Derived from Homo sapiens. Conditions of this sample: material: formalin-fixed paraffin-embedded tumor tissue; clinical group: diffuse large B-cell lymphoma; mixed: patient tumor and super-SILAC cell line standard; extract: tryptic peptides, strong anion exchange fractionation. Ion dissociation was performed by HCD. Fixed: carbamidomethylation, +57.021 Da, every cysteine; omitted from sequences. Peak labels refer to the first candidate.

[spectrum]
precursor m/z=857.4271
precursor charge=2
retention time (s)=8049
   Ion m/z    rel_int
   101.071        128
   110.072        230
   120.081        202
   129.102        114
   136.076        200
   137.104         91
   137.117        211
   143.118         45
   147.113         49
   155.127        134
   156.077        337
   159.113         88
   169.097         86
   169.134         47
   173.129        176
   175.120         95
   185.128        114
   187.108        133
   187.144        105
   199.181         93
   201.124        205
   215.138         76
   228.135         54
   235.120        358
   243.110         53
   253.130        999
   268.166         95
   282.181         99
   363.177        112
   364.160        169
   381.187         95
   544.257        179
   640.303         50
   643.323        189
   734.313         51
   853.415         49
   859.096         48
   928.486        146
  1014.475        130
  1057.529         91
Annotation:
- immonium Q, 101.071
- immonium H, 110.072
- immonium Y, 136.076
- y1+, 156.077
- a2+, 159.113
- b2-H2O+, 169.097
- internal SL-CO, 173.129
- b2+, 187.108
- internal TI-CO, 187.144
- internal SL, 201.124
- internal TI, 215.138
- y2-H2O+, 235.120
- internal NQ, 243.110
- y2+, 253.130
- b3-H2O+, 282.181
- y3-H2O+, 363.177
- y3-NH3+, 364.160
- y3+, 381.187
- y4+, 544.257
- b6-NH3+, 640.303
- y5+, 643.323
- y8+, 928.486
- y9+, 1057.529
Peptide matches: {"VSLDNQEATIVYQPH": "confident, 99%"}
Modifications: none; Chemical formula: C75H116N20O26; Cleavages seen: 8 of 14; Source protein: Copper-transporting ATPase 1 (ATP7A, Q04656); Protein positions: 204-218